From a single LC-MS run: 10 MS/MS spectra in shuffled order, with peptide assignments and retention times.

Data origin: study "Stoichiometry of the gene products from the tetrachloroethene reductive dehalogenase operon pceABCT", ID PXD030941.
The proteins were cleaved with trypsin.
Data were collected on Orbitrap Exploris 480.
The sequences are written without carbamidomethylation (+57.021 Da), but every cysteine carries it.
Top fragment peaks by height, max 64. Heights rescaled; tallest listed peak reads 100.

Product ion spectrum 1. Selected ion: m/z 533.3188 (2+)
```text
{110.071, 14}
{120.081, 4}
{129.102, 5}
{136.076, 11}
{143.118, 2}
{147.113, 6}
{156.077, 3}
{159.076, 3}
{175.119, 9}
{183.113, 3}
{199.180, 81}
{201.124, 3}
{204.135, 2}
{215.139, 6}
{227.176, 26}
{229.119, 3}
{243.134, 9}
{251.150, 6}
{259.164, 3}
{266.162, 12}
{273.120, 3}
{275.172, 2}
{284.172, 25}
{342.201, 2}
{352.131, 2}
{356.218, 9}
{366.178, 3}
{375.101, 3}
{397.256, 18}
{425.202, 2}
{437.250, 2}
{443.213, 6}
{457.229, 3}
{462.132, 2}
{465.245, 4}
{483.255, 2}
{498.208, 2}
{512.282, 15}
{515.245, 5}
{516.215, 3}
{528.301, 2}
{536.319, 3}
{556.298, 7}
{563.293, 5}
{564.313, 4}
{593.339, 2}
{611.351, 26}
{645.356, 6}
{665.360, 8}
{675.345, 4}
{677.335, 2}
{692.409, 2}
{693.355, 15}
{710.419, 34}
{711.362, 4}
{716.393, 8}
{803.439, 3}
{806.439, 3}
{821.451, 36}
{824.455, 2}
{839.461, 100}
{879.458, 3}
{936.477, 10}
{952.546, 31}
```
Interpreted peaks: 147.113 y1, 284.172 y2, 397.256 y3, 512.282 y4, 611.351 y5, 710.419 y6, 839.461 y7, 952.546 y8, 227.176 b2, 356.218 b3, 129.102 y1-H2O, 266.162 y2-H2O, 593.339 y5-H2O, 692.409 y6-H2O, 821.451 y7-H2O, 199.180 a2, 201.124 internal-EV-CO, 215.139 internal-IE-CO, 229.119 internal-EV, 243.134 internal-IE, 251.150 internal-LH, 342.201 internal-IEV, 366.178 internal-DLH, 443.213 internal-EVVD, 465.245 internal-VDLH, 110.071 H immonium
ID: IIEVVDLHK (99%)
Probably mixed in: MGYALEEVR [z=2] - 175.119 y1, 352.131 b3, 645.356 y5, 716.393 y6, 879.458 y7, 936.477 y8
RT: 53.2 min

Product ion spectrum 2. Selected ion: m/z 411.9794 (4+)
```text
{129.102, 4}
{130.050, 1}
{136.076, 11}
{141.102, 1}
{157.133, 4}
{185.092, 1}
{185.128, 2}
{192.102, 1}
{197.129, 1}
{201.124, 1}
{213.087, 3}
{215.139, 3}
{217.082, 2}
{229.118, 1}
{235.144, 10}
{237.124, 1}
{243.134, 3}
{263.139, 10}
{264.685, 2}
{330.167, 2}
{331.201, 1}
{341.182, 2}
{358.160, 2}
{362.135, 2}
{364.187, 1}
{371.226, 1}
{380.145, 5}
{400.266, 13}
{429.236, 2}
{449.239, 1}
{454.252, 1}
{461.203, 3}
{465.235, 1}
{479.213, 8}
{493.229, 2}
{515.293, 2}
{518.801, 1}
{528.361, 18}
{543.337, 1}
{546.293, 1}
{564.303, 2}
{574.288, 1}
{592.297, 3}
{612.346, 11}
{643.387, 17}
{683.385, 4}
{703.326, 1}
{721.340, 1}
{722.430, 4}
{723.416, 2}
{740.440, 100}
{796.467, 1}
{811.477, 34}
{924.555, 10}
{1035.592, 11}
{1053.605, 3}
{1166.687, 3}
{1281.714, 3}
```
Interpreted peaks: 400.266 y3, 528.361 y4, 264.685 y4^2, 643.387 y5, 740.440 y6, 811.477 y7, 924.555 y8, 1053.605 y9, 1166.687 y10, 1281.714 y11, 263.139 b2, 364.187 b3, 479.213 b4, 592.297 b5, 721.340 b6, 129.102 y1-H2O, 722.430 y6-H2O, 723.416 y6-NH3, 1035.592 y9-H2O, 461.203 b4-H2O, 574.288 b5-H2O, 703.326 b6-H2O, 235.144 a2, 564.303 a5, 157.133 internal-LA-CO, 185.092 internal-PD-CO, 185.128 internal-LA, 201.124 internal-DL-CO, 213.087 internal-PD, 215.139 internal-LE-CO, 217.082 internal-TD, 229.118 internal-DL, 243.134 internal-LE, 330.167 internal-TDL, 341.182 internal-PDK, 358.160 internal-DLE, 362.135 internal-YTD-H2O, 380.145 internal-YTD, 493.229 internal-YTDL, 136.076 Y immonium
ID: VYTDLELAPDKPRK (99%)
RT: 48.6 min

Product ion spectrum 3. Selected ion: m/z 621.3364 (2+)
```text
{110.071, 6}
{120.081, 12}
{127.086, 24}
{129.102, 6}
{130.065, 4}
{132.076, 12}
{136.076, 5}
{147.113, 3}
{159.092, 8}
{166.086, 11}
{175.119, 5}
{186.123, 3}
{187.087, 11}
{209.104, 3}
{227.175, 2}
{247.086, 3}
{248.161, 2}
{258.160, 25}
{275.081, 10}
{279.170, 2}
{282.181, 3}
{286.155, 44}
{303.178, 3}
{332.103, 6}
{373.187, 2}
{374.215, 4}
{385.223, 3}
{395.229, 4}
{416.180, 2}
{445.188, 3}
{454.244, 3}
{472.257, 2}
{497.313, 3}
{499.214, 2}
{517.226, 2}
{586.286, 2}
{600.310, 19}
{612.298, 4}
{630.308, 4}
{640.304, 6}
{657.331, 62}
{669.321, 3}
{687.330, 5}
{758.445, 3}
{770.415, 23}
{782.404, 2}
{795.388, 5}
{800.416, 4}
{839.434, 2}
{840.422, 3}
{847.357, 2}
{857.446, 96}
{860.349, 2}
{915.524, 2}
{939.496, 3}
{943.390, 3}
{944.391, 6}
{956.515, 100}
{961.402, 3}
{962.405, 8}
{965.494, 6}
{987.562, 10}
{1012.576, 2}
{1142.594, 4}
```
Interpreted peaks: 175.119 y1, 374.215 y3, 600.310 y5, 657.331 y6, 770.415 y7, 857.446 y8, 956.515 y9, 1142.594 y10, 286.155 b2, 385.223 b3, 472.257 b4, 640.304 y6-NH3, 839.434 y8-H2O, 840.422 y8-NH3, 939.496 y9-NH3, 454.244 b4-H2O, 258.160 a2, 373.187 internal-WVS, 159.092 W immonium
ID: VWVSLGPEQAR (99%)
RT: 57.9 min

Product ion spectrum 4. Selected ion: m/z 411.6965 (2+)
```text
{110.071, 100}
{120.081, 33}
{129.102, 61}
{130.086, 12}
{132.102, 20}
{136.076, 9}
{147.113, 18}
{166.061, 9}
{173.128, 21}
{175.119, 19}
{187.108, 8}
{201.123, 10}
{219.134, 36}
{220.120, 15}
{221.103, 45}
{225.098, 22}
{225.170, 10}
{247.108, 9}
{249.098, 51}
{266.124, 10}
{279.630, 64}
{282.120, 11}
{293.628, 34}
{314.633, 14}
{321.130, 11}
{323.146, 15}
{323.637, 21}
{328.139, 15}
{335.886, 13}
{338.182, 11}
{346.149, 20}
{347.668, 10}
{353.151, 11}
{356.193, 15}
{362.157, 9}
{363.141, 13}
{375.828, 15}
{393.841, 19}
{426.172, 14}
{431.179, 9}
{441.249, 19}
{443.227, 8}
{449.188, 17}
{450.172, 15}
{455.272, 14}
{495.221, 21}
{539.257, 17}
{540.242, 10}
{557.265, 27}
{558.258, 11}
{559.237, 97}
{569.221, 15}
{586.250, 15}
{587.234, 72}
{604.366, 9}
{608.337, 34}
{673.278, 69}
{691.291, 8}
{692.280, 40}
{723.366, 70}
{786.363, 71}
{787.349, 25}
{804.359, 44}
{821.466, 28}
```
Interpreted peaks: 132.102 y1, 219.134 y2, 356.193 y3, 443.227 y4, 557.265 y5, 347.668 y6^2, 266.124 b2, 691.291 b6, 346.149 b6^2, 201.123 y2-H2O, 338.182 y3-H2O, 539.257 y5-H2O, 540.242 y5-NH3, 249.098 b2-NH3, 362.157 b3-H2O, 363.141 b3-NH3, 449.188 b4-H2O, 450.172 b4-NH3, 225.098 b4-H2O^2, 586.250 b5-H2O, 587.234 b5-NH3, 293.628 b5-H2O^2, 673.278 b6-H2O, 426.172 internal-NSHS, 110.071 H immonium
ID: QHNSHSI (99%)
RT: 26.3 min

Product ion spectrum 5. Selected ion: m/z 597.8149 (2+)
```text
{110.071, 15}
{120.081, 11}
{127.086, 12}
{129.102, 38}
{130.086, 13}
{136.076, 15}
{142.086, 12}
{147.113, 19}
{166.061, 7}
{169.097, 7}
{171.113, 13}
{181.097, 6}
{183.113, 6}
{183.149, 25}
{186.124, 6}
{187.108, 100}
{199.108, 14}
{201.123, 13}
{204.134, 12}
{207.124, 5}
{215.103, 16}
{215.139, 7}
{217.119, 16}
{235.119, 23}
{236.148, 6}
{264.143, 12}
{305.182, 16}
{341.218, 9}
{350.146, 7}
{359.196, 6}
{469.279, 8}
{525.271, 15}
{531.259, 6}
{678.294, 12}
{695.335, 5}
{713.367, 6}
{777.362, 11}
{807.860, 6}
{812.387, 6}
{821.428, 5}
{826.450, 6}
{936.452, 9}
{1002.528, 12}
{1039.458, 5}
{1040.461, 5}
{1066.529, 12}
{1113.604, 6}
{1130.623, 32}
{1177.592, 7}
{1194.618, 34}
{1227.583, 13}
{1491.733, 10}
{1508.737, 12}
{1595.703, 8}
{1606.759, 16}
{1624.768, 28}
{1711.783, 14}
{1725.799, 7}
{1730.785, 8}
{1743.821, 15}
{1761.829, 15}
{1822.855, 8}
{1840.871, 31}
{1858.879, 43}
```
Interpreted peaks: 147.113 y1, 204.134 y2, 305.182 y3, 1066.529 y10, 186.124 b2, 531.259 b5, 678.294 b6, 777.362 b7, 129.102 y1-H2O, 130.086 y1-NH3, 187.108 y2-NH3, 1002.528 y10-CH4SO, 169.097 b2-NH3, 713.367 b7-CH4SO, 826.450 b8-CH4SO, 1194.618 p
ID: KGDMVM[Oxidation]VITGK (90%) or KGDM[Oxidation]VMVITGK (5%)
The peaks do not settle the modification site.
RT: 49.4 min

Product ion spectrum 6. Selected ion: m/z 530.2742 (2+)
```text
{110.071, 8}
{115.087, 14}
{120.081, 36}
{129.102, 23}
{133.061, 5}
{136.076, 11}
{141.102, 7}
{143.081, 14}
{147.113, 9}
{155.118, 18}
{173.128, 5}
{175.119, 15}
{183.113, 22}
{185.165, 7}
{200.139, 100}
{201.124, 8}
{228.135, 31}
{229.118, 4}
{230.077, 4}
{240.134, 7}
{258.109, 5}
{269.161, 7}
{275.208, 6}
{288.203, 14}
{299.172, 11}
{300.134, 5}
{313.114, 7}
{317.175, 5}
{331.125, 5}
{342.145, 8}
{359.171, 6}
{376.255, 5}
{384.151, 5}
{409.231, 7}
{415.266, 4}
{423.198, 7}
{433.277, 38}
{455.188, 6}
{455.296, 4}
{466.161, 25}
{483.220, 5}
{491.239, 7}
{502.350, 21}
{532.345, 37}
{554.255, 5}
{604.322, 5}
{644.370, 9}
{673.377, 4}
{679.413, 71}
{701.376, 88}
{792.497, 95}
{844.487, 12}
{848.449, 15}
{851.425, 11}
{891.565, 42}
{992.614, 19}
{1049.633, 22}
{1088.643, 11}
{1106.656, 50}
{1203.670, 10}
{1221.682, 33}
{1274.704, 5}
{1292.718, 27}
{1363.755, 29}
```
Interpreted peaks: 175.119 y1, 491.239 y4, 604.322 y5, 701.376 y6, 848.449 y7, 359.171 b3, 342.145 b3-NH3, 120.081 F immonium
ID: NPFPIVCGR (98%)
Probably mixed in: NLAADGGTVLFVGTKK [z=3] - 147.113 y1, 228.135 b2, 275.208 y2, 299.172 b3, 376.255 y3, 433.277 y4, 532.345 y5, 679.413 y6, 792.497 y7, 891.565 y8, 992.614 y9, 1049.633 y10, 1106.656 y11, 1221.682 y12, 1292.718 y13, 1363.755 y14
RT: 56.6 min

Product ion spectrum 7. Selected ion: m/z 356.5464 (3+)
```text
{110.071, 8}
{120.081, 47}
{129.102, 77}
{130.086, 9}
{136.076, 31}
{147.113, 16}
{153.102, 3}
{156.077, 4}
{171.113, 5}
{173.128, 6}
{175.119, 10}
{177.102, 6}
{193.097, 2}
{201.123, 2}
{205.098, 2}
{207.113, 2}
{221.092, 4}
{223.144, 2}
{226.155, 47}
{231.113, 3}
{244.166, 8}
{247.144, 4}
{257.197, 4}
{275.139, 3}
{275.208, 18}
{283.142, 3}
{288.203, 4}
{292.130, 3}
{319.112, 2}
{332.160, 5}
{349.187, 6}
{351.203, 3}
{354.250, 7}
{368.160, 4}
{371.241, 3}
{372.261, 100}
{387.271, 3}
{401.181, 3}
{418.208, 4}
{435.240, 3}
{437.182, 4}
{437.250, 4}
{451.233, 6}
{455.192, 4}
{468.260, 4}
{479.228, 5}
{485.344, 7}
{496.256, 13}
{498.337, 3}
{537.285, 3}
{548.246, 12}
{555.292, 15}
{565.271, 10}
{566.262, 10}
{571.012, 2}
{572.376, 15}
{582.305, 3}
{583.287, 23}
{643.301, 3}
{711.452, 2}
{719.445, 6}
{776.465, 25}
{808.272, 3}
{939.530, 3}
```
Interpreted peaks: 147.113 y1, 275.208 y2, 372.261 y3, 485.344 y4, 572.376 y5, 719.445 y6, 776.465 y7, 939.530 y8, 349.187 b3, 496.256 b4, 583.287 b5, 129.102 y1-H2O, 130.086 y1-NH3, 257.197 y2-H2O, 354.250 y3-H2O, 275.139 b2-NH3, 332.160 b3-NH3, 479.228 b4-NH3, 566.262 b5-NH3, 283.142 b5-H2O^2, 468.260 a4, 555.292 a5, 173.128 internal-SL-CO, 177.102 internal-GF-CO, 193.097 internal-YG-CO, 201.123 internal-SL, 205.098 internal-GF, 221.092 internal-YG, 226.155 internal-PK, 292.130 internal-GFS, 368.160 internal-YGF, 455.192 internal-YGFS, 120.081 F immonium, 136.076 Y immonium
ID: KYGFSLPKK (99%)
RT: 45.1 min

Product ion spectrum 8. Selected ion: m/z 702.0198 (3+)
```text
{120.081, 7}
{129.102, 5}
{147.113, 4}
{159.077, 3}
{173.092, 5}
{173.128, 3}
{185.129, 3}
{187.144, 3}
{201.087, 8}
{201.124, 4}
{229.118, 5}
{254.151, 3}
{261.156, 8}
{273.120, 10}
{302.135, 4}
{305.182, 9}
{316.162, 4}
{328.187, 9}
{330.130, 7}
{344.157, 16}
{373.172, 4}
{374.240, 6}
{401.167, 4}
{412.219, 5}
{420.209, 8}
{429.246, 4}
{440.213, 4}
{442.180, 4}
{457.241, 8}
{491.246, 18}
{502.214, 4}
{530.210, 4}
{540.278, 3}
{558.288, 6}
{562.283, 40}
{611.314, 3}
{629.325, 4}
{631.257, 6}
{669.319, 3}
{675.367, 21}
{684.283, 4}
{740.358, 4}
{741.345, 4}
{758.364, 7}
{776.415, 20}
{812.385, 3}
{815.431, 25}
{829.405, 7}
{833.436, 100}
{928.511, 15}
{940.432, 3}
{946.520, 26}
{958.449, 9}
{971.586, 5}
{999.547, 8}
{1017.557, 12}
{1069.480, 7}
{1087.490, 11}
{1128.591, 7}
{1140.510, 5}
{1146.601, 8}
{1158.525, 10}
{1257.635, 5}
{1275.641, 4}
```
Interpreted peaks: 147.113 y1, 305.182 y3, 420.209 y4, 491.246 y5, 562.283 y6, 675.367 y7, 776.415 y8, 833.436 y9, 946.520 y10, 1017.557 y11, 1146.601 y12, 1275.641 y13, 159.077 b2, 273.120 b3, 344.157 b4, 457.241 b5, 558.288 b6, 629.325 b7, 758.364 b8, 829.405 b9, 958.449 b10, 1087.490 b11, 1158.525 b12, 129.102 y1-H2O, 201.124 y2-NH3, 815.431 y9-H2O, 928.511 y10-H2O, 999.547 y11-H2O, 1128.591 y12-H2O, 1257.635 y13-H2O, 440.213 b5-NH3, 540.278 b6-H2O, 611.314 b7-H2O, 740.358 b8-H2O, 741.345 b8-NH3, 812.385 b9-NH3, 940.432 b10-H2O, 1069.480 b11-H2O, 1140.510 b12-H2O, 316.162 a4, 429.246 a5, 173.092 internal-TA, 185.129 internal-AL, 201.087 internal-AE, 302.135 internal-TAE, 330.130 internal-EAE, 373.172 internal-TAEA, 401.167 internal-AEAE
ID: ASNALTAEAEEALGTLAADSAK (99%)
RT: 73.2 min

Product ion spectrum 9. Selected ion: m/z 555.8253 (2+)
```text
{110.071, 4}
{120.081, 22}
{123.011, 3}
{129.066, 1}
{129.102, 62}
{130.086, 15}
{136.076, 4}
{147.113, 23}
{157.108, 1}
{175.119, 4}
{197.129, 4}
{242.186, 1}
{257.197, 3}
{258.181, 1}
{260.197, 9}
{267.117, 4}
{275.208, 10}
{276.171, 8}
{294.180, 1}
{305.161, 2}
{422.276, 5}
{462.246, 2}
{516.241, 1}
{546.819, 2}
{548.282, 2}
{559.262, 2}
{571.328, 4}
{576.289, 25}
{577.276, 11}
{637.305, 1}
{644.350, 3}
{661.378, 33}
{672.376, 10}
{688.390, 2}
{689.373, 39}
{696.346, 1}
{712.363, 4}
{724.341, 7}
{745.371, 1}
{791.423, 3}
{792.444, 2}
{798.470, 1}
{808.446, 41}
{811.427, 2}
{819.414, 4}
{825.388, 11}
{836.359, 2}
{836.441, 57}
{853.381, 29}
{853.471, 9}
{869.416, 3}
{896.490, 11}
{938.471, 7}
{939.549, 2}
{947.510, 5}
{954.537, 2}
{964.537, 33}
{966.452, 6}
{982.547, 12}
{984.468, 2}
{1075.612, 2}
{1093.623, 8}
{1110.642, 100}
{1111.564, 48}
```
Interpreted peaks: 147.113 y1, 275.208 y2, 422.276 y3, 954.537 y8, 462.246 b4, 576.289 b5, 689.373 b6, 836.441 b7, 964.537 b8, 129.102 y1-H2O, 130.086 y1-NH3, 257.197 y2-H2O, 258.181 y2-NH3, 559.262 b5-NH3, 819.414 b7-NH3, 947.510 b8-NH3, 661.378 a6, 808.446 a7, 546.819 p-H2O^2, 1110.642 p, 120.081 F immonium
ID: RGFTNIFKK (99%)
RT: 47.3 min

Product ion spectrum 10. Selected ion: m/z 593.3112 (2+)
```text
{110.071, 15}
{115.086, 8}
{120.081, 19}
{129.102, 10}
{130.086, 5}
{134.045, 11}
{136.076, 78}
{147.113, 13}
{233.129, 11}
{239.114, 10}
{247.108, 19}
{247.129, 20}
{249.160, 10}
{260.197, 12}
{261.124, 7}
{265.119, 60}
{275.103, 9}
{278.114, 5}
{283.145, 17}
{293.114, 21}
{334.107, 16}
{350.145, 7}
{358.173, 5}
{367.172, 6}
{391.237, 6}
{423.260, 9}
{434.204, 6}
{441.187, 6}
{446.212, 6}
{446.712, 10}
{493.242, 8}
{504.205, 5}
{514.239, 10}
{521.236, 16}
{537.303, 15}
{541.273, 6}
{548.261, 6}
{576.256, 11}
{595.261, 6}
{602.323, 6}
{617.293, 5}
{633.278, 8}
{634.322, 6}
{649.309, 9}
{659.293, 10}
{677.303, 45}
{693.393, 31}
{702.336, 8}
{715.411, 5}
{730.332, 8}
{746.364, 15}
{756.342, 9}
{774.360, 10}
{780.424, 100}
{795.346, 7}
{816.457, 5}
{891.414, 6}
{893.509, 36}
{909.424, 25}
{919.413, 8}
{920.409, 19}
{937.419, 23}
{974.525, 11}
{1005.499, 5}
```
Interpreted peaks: 147.113 y1, 260.197 y2, 423.260 y3, 537.303 y4, 693.393 y6, 780.424 y7, 893.509 y8, 293.114 b2, 129.102 y1-H2O, 130.086 y1-NH3, 275.103 b2-H2O, 265.119 a2, 278.114 internal-NY, 358.173 internal-SGVN, 434.204 internal-GVNY, 136.076 Y immonium
ID: EYISGVNYIK (99%)
RT: 54.6 min